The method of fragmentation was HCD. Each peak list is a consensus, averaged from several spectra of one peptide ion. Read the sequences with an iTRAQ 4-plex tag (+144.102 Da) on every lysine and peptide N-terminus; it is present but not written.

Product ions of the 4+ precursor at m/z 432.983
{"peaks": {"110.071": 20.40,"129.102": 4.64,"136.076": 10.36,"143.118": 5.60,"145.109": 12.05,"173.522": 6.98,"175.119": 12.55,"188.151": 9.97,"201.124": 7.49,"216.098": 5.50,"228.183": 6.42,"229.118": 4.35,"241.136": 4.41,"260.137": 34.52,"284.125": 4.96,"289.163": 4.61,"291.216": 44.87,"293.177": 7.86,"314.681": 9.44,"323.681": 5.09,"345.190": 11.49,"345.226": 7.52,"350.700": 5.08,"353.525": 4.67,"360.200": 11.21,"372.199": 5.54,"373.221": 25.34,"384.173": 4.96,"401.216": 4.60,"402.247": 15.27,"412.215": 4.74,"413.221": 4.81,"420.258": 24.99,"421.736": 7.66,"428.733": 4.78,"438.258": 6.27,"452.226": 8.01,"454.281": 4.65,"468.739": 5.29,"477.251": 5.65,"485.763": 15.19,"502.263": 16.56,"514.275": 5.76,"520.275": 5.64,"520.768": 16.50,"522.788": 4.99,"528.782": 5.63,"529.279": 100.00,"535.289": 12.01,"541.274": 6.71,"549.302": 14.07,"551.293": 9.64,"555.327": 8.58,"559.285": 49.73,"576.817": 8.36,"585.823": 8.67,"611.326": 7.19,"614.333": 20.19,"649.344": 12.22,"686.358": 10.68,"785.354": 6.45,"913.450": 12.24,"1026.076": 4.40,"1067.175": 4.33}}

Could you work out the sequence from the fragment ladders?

The precursor m/z of 432.983 at charge 4+ translates to a neutral mass of 1727.903 Da.

From a start of water plus a proton (19.018), the y ions read from the C-terminal end:
y1 291.216: +272.198 = K(+144.10)
y2 420.258: +129.042 = E
y3 549.302: +129.044 = E
y4 686.358: +137.056 = H
What is left from the last y ion to MH+: 1042.55 = an unread stretch

b-ion ladder, read starting at the N-terminus, from a single proton (1.007):
b1 260.137: +259.130 = D with the terminal +144.10
b2 373.221: +113.084 = L/I
b3 502.263: +129.042 = E
b4 559.285: +57.022 = G

Given the precursor mass, the b ion at 559.285 and the y ion at 686.358 break bonds that are 484.27 apart: an unread stretch

So far the sequence reads DLEG<484.27>HEEK, with masses in place of the unread parts. Read L as L or I.

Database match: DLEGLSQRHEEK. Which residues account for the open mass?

LSQR accounts for the 484.27 gap (calc. 484.276).
The peptide's calculated mass is 1727.905 Da.

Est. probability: 0.99
Identified fragments: 110.071 = Imm-H; 145.109 = tag ion; 201.124 = internal-LS; 216.098 = internal-SQ; 260.137 = b1; 291.216 = y1; 345.226 = a2; 372.199 = internal-SQR; 373.221 = b2; 402.247 = y2-H2O; 413.221 = y5-NH3++; 420.258 = y2; 421.736 = y5++; 477.251 = y6-NH3++; 485.763 = y6++; 502.263 = b3; 520.275 = y7-H2O++; 520.768 = y7-NH3++; 529.279 = y7++; 541.274 = b4-H2O; 549.302 = y3; 559.285 = b4; 576.817 = y8-H2O++; 585.823 = y8++; 614.333 = y9++; 686.358 = y4